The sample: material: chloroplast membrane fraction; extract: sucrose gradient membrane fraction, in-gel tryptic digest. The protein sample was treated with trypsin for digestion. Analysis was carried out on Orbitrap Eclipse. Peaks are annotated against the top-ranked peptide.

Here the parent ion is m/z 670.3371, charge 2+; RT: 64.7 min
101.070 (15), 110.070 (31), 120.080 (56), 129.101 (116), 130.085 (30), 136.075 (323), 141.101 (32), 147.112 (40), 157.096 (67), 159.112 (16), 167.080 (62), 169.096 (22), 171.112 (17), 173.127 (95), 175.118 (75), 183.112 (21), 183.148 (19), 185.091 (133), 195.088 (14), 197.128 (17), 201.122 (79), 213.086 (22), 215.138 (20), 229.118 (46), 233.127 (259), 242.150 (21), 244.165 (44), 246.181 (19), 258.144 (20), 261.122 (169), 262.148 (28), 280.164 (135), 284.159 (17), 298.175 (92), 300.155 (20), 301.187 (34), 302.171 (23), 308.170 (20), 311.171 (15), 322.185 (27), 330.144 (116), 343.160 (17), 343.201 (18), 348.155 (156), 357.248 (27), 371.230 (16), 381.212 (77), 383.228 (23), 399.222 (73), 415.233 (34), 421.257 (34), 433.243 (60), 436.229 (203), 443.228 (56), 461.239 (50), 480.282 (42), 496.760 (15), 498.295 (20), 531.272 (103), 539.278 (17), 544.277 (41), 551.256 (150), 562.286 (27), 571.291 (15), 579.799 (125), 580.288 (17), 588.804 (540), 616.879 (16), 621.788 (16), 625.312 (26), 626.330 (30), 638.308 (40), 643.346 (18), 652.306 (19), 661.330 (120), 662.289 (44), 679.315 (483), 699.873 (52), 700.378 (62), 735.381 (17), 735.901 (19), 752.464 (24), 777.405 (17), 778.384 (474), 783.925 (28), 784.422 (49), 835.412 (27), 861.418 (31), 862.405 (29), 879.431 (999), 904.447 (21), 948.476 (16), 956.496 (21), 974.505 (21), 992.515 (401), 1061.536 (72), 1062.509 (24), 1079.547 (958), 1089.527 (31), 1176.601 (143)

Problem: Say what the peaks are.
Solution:
mz,ion
101.070,Imm-Q
120.080,Imm-F
136.075,Imm-Y
157.096,internal PS-CO
167.080,internal PS-H2O
173.127,internal SL-CO
175.118,y1
183.112,internal SL-H2O
185.091,internal PS
197.128,internal LT-H2O
201.122,internal SL
215.138,internal LT
233.127,a2
261.122,b2
280.164,internal PSL-H2O
284.159,internal SLT-H2O
298.175,internal PSL
302.171,internal SLT
322.185,y2
330.144,b3-H2O
343.160,internal VQD
348.155,b3
399.222,internal PSLT
433.243,a4
436.229,y3
443.228,b4-H2O
461.239,b4
496.760,y8^2
498.295,internal PSLTV
531.272,y9-H2O^2
544.277,b5-H2O
551.256,y4
562.286,b5
579.799,y10-H2O^2
580.288,y10-NH3^2
588.804,y10^2
643.346,b6-H2O
661.330,prec-H2O^2
662.289,y5-NH3
679.315,y5
778.384,y6
861.418,y7-H2O
862.405,y7-NH3
879.431,y7
904.447,b8
974.505,y8-H2O
992.515,y8
1061.536,y9-H2O
1079.547,y9
1176.601,y10

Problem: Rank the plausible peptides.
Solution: YPSLTVQDNFR - 0.99

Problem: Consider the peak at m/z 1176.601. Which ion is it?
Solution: Assignment for m/z 1176.601: y10, i.e. the last 10 residues (PSLTVQDNFR), charge 1+.